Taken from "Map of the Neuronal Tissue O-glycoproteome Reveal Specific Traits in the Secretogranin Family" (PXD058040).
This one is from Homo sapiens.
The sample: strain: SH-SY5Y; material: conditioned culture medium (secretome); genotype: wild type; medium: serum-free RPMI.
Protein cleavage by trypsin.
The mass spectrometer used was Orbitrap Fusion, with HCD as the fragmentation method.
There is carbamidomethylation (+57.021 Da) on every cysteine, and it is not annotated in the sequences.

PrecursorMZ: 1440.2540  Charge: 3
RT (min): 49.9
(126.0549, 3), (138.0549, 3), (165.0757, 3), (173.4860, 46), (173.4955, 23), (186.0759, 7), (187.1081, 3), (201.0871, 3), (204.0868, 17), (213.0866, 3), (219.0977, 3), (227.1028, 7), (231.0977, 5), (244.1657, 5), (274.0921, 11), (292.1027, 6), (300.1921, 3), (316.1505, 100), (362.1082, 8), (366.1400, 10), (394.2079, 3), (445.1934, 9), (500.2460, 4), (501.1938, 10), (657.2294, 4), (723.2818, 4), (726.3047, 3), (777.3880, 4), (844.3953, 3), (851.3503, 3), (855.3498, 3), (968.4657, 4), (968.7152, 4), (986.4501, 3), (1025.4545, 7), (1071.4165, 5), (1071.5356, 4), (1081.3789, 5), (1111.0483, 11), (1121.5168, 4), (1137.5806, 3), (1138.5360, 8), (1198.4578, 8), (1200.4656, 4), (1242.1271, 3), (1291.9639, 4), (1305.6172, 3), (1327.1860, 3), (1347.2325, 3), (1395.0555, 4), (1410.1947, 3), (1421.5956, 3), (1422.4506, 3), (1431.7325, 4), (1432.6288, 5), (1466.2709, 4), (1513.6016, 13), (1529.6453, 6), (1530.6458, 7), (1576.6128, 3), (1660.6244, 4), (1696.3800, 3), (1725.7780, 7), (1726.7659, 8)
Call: NEEGAPQEGILEDM(+15.99)PVDPDNEAYEM(+15.99)PSEEGYQDYEPEA
Est. probability: 90%
Competing matches: n/a
PTMs: oxidation on M14 and oxidation on M25
Precursor error: +5.6 ppm
Bonds covered: 16 of 37
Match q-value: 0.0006
Protein: Alpha-synuclein (SNCA, P37840)
Precursor neutral mass: 4317.740 Da
Order not shown by the fragments: N1-A5, P6-Q7, G9-I10, E12-M14, P15-V16, D17-E24, P26-E28, G30-Y31, D33-Y34, E37-A38
Assignments:
201.0871,y2-H2O
213.0866,internal DP
219.0977,y2
227.1028,internal EP
316.1505,y3
445.1934,y4
501.1938,b5
723.2818,y6
726.3047,b7
851.3503,y7
855.3498,b8
1025.4545,b10
1071.4165,y9
1121.5168,b11-NH3
1138.5360,b11
1200.4656,y10
1513.6016,y13
1529.6453,b14
1530.6458,b14 M+1
1660.6244,y14
1725.7780,b16